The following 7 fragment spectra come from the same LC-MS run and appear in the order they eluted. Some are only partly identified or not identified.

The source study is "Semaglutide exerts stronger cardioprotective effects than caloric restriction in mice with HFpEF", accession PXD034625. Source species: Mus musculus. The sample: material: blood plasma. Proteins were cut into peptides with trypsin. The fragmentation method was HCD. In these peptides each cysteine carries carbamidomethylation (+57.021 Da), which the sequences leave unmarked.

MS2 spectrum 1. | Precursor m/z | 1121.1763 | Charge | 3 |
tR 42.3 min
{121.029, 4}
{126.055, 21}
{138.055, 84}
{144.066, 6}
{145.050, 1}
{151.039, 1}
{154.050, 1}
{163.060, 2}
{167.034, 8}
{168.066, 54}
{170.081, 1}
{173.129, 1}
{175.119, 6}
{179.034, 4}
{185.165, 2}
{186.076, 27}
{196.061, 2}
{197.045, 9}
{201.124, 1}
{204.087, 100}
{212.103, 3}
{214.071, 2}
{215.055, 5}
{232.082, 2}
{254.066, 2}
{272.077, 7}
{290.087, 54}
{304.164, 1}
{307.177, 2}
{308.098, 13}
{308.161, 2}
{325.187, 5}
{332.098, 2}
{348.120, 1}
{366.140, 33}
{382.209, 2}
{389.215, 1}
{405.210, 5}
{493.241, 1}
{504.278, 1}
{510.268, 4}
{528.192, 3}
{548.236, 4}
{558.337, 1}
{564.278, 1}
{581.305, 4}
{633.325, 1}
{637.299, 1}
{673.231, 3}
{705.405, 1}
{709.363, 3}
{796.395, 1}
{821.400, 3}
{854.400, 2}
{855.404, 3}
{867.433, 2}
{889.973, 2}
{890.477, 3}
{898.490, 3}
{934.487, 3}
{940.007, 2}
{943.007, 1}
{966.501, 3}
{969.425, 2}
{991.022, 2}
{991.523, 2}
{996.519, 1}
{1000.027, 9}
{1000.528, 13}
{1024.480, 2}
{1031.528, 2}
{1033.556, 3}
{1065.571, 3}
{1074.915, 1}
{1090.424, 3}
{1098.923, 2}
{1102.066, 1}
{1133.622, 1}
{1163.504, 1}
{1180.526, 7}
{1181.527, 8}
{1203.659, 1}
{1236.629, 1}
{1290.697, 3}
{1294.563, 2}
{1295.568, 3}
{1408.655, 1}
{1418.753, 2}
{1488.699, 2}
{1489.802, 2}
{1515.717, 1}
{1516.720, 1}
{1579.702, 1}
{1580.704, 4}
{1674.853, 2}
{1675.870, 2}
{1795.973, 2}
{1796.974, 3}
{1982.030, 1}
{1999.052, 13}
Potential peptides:
- NPLGQAQSAVVIN(+1564.54)VTER as its M+1 isotope (very likely, 90%)
Modifications: an N-glycan of composition HexNAc3Hex4NeuGc1 on N13; Molecular formula: C135H226N28O70; Calculated mass: 3359.4986 Da; Bonds covered: 14 of 16; Observed mass: 3360.507 Da (M+1 peak); Residues whose order the peaks leave open: N1-P2, I12-N13
Assigned peaks: 175.119 (y1+); 304.164 (y2+); 405.210 (y3+); 504.278 (y4+); 212.103 (b2+); 325.187 (b3+); 382.209 (b4+); 510.268 (b5+); 581.305 (b6+); 709.363 (b7+); 796.395 (b8+); 867.433 (b9+); 966.501 (b10+); 1065.571 (b11+); 307.177 (b3-H2O+); 308.161 (b3-NH3+); 493.241 (b5-NH3+); 564.278 (b6-NH3+); 138.055 (HexNAc fragment oxonium); 144.066 (HexNAc fragment oxonium); 168.066 (HexNAc-2H2O oxonium); 186.076 (HexNAc-H2O oxonium); 204.087 (HexNAc oxonium); 290.087 (NeuGc-H2O oxonium); 308.098 (NeuGc oxonium); 366.140 (HexHexNAc oxonium); 528.192 (Hex2HexNAc oxonium); 898.490 (Y0++); 1000.027 (Y1++); 1795.973 (Y0+); 1999.052 (Y1+); 173.129 (internal-VT-CO); 201.124 (internal-VT); 1000.528 (Y1++ iso1); 1796.974 (Y0+ iso1)

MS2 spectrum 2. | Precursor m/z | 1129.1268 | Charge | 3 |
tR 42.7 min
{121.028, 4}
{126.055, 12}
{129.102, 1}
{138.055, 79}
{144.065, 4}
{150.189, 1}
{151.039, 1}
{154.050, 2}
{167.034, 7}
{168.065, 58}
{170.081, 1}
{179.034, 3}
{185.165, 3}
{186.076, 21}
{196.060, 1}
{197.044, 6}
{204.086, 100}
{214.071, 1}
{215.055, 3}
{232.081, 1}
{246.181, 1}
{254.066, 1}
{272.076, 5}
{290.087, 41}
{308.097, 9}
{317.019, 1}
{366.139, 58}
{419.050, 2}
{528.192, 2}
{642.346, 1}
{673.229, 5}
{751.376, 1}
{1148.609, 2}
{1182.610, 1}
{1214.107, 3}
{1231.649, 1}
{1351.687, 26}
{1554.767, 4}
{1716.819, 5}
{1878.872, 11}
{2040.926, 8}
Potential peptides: no reliable match
Observed mass: 3384.359 Da

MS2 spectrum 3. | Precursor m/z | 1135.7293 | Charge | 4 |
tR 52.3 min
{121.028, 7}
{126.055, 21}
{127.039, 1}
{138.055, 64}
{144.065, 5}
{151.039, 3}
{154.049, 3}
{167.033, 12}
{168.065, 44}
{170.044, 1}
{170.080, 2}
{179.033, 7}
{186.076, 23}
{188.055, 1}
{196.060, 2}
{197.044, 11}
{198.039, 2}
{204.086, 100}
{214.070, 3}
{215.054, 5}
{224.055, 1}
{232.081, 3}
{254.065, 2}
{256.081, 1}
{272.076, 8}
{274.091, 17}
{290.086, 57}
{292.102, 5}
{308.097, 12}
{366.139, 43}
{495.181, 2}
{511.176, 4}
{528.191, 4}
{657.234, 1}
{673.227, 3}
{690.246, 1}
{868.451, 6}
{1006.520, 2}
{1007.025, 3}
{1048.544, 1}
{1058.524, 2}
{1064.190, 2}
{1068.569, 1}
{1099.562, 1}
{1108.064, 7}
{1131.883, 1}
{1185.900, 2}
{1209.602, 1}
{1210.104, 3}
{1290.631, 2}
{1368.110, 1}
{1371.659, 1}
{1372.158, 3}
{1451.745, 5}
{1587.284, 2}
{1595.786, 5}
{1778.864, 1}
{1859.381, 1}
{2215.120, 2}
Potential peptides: not identified
Observed mass: 4538.888 Da

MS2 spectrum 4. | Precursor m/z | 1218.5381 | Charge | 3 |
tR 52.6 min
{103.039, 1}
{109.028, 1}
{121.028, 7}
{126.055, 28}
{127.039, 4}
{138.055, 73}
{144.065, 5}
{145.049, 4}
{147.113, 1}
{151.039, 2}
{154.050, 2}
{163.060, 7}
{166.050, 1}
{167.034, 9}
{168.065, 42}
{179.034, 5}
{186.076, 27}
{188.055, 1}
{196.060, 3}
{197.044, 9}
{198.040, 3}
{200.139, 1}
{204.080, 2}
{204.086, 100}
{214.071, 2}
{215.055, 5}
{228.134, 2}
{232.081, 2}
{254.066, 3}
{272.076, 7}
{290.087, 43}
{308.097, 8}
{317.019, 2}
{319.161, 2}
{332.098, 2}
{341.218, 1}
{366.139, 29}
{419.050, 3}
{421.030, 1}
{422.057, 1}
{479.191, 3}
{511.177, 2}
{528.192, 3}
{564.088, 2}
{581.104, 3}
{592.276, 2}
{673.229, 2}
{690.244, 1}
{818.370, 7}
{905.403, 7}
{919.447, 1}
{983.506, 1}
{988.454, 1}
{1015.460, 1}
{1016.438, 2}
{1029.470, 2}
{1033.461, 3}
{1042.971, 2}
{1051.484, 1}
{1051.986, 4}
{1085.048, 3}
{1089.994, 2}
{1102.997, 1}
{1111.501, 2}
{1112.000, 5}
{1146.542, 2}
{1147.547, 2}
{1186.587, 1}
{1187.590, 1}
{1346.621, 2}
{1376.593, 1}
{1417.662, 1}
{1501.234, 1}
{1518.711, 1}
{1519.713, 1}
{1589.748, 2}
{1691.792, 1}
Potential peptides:
- NLINDYVSN(+1685.57)QTQGMIKK as its M+2 isotope (very likely, 90%)
Modifications: an N-glycan of composition HexNAc2Hex6NeuGc1 on N9; Molecular formula: C147H243N27O77S; Calculated mass: 3650.5650 Da; Bonds covered: 5 of 16; Observed mass: 3652.592 Da (M+2 peak); Residues whose order the peaks leave open: N1-L2, N4-S8, N9-I15
Assigned peaks: 147.113 (y1+); 228.134 (b2+); 341.218 (b3+); 919.447 (b8+); 1691.792 (b15+); 200.139 (a2+); 138.055 (HexNAc fragment oxonium); 144.065 (HexNAc fragment oxonium); 168.065 (HexNAc-2H2O oxonium); 186.076 (HexNAc-H2O oxonium); 204.086 (HexNAc oxonium); 290.087 (NeuGc-H2O oxonium); 308.097 (NeuGc oxonium); 366.139 (HexHexNAc oxonium); 528.192 (Hex2HexNAc oxonium); 983.506 (Y0++); 1085.048 (Y1++); 1186.587 (Y2++)

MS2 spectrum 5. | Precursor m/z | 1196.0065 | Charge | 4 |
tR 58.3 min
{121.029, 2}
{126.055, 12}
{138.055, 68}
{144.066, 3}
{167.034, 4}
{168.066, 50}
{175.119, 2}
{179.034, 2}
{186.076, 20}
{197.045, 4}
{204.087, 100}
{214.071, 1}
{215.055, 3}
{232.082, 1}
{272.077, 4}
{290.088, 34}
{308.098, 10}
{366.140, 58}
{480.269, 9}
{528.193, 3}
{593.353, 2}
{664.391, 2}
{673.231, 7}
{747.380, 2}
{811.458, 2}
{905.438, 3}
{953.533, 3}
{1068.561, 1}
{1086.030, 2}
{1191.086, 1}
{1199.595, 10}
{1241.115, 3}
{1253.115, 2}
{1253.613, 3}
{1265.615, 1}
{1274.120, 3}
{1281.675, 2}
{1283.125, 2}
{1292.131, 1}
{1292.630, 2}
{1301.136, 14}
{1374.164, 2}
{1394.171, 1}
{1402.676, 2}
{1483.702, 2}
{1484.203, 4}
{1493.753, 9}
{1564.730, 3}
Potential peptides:
- N(+2382.82)ISEGFSGIPDNVDAAFALPAHR (very likely, 90%)
Modifications: an N-glycan of composition HexNAc4Hex5Fuc1NeuGc2 on N1; Molecular formula: C196H306N36O101; Calculated mass: 4779.9915 Da; Bonds covered: 10 of 22; Observed mass: 4779.997 Da; Residues whose order the peaks leave open: N1-I2, S3-I9, P10-D11, N12-V13, P20-H22
Assigned peaks: 175.119 (y1+); 480.269 (y4+); 593.353 (y5+); 664.391 (y6+); 811.458 (y7+); 953.533 (y9+); 1068.561 (y10+); 1281.675 (y12+); 1493.753 (y14+); 747.380 (y14++); 1086.030 (y21++); 905.438 (b9+); 138.055 (HexNAc fragment oxonium); 144.066 (HexNAc fragment oxonium); 168.066 (HexNAc-2H2O oxonium); 186.076 (HexNAc-H2O oxonium); 204.087 (HexNAc oxonium); 290.088 (NeuGc-H2O oxonium); 308.098 (NeuGc oxonium); 366.140 (HexHexNAc oxonium); 528.193 (Hex2HexNAc oxonium); 1199.595 (Y0++); 1301.136 (Y1++); 1374.164 (Y1+Fuc++); 1402.676 (Y2++); 1483.702 (Y3++); 1564.730 (Y4++); 1484.203 (Y3++ iso1)

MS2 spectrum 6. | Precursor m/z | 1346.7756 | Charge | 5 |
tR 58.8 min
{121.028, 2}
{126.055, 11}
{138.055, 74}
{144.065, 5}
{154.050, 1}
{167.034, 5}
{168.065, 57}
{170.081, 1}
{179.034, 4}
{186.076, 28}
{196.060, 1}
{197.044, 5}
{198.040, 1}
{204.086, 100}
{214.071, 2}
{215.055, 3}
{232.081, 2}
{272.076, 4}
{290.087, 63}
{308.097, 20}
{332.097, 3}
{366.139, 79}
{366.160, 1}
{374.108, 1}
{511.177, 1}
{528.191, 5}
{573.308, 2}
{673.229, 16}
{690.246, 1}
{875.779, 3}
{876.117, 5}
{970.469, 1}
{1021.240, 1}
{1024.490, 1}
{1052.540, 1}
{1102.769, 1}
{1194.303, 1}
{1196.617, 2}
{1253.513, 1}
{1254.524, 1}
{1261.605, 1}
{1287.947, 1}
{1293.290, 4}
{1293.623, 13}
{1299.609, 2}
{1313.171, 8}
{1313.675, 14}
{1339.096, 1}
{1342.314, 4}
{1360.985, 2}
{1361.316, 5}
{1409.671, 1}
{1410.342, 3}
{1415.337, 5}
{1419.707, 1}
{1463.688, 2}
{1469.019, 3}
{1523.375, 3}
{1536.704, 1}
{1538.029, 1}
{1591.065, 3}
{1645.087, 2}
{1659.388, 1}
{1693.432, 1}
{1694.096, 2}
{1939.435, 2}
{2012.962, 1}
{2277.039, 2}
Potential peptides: not identified
Observed mass: 6728.842 Da

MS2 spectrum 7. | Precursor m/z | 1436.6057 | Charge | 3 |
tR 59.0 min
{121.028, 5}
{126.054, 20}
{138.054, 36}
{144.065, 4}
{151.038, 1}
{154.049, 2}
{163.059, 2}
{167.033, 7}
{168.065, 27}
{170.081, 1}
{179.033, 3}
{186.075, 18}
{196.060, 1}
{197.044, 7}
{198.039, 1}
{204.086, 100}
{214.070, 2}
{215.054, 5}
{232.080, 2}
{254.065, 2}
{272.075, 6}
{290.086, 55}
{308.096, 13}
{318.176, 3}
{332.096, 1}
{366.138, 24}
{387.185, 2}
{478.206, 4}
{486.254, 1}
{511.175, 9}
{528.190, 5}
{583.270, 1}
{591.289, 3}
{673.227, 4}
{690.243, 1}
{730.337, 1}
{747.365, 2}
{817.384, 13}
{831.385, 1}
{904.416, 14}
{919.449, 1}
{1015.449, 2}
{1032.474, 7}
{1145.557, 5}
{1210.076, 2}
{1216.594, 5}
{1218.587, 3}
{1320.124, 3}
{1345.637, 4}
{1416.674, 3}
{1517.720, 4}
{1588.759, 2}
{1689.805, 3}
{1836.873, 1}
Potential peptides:
- SLGEVN(+1871.63)FTATAEALQSPELCGNK (very likely, 90%)
Modifications: an N-glycan of composition HexNAc3Hex4NeuGc2 on N6; Molecular formula: C173H279N33O91S; Calculated mass: 4306.7939 Da; Bonds covered: 16 of 22; Observed mass: 4306.795 Da; Residues whose order the peaks leave open: S1-E4, P17-E18, G21-K23
Assigned peaks: 318.176 (y3+); 478.206 (y4+); 591.289 (y5+); 817.384 (y7+); 904.416 (y8+); 1032.474 (y9+); 1145.557 (y10+); 1216.594 (y11+); 1345.637 (y12+); 1416.674 (y13+); 1517.720 (y14+); 1588.759 (y15+); 1689.805 (y16+); 1836.873 (y17+); 387.185 (b4+); 486.254 (b5+); 747.365 (b7+); 919.449 (b9+); 1015.449 (y9-NH3+); 583.270 (b6-NH3+); 730.337 (b7-NH3+); 831.385 (b8-NH3+); 138.054 (HexNAc fragment oxonium); 144.065 (HexNAc fragment oxonium); 168.065 (HexNAc-2H2O oxonium); 186.075 (HexNAc-H2O oxonium); 204.086 (HexNAc oxonium); 290.086 (NeuGc-H2O oxonium); 308.096 (NeuGc oxonium); 366.138 (HexHexNAc oxonium); 528.190 (Hex2HexNAc oxonium); 1218.587 (Y0++); 1320.124 (Y1++)